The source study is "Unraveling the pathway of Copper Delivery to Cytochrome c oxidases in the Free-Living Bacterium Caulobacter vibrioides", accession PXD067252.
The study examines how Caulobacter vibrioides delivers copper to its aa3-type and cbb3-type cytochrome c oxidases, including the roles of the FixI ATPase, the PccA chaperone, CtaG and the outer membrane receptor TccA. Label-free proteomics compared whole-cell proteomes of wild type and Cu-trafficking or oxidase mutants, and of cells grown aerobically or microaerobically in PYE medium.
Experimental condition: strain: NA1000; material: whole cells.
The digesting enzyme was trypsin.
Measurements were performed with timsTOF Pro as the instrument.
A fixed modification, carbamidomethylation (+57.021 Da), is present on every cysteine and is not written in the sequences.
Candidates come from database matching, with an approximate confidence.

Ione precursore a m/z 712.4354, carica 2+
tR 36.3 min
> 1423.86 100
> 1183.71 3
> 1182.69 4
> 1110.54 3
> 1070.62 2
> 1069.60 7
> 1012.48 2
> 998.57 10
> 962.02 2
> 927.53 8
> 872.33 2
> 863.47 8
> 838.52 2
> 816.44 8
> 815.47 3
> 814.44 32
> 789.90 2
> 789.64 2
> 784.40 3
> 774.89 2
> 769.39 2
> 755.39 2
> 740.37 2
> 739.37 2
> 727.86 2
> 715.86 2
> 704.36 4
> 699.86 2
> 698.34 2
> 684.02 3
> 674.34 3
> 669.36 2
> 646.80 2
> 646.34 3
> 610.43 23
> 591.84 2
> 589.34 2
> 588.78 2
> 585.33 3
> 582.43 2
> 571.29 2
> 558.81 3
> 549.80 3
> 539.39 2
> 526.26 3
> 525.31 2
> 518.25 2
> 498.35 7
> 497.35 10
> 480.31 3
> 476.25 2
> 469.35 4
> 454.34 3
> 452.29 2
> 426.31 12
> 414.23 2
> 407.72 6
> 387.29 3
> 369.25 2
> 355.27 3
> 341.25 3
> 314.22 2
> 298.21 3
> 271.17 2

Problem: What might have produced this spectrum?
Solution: KLIAALPAGISVDR
Confidence: confident

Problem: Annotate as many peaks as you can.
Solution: 1423.86 -> p, 814.44 -> y8, 610.43 -> b6, 426.31 -> b4, 497.35 -> b5, 998.57 -> y10, 927.53 -> y9, 1069.60 -> y11, 469.35 -> a5, 1182.69 -> y12, 355.27 -> b3, 646.34 -> y6, 480.31 -> b5-NH3, 525.31 -> PAGISV internal, 589.34 -> y5, 476.25 -> y4, 591.84 -> y12 2+

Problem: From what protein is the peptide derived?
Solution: Glycosyltransferase family 1 protein (CCNA_03922, A0A0H3J1H3), residues 23 to 36.

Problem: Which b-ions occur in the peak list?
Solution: b3, b4, b5 and b6.

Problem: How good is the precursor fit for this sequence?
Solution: The error is +0.3 ppm, given a calculated m/z of 712.4352.

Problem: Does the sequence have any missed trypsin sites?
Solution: missed=1; after K1.